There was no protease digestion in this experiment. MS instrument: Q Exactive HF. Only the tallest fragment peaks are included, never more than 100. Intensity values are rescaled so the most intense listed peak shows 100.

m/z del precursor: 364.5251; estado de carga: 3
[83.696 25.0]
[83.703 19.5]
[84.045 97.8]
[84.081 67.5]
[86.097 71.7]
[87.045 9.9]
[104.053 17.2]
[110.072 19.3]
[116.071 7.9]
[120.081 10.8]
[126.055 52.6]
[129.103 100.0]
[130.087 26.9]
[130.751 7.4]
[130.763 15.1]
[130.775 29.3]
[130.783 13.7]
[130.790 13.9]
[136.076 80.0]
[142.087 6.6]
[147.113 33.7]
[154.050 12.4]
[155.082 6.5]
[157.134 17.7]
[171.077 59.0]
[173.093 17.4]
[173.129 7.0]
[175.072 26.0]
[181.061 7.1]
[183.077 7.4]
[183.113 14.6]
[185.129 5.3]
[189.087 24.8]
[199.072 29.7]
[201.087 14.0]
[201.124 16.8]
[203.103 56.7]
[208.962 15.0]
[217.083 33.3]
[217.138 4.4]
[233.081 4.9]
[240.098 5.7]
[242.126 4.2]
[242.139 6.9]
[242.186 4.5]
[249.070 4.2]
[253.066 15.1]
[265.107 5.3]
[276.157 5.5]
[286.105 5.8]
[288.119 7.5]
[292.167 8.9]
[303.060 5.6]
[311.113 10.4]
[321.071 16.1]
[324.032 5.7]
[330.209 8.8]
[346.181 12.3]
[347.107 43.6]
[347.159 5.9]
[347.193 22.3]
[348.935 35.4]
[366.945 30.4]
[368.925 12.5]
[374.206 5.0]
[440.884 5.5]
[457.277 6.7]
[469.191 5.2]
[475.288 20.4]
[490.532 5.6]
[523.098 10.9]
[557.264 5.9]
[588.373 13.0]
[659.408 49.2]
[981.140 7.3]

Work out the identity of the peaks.
147.11	y1+ +K
276.16	y2+ +E
347.19	y3+ +A
475.29	y4+ +K
588.37	y5+ +L
659.41	y6+ +A
330.21	y6++
217.08	b2+ +ES
129.10	y1-H2O+
130.09	y1-NH3+
457.28	y4-H2O+
199.07	b2-H2O+
286.11	b3-H2O+
189.09	a2+
288.12	internal-SEA
84.05	imm. E-H2O
84.08	imm. K-NH3
86.10	imm. L/I

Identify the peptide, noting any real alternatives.
- ESSEALKAEK, 99%

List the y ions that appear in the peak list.
y1, y2, y3, y4, y5 and y6.

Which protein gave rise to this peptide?
Microtubule-associated protein 1A (MAP1A, P78559), residues 383 to 392.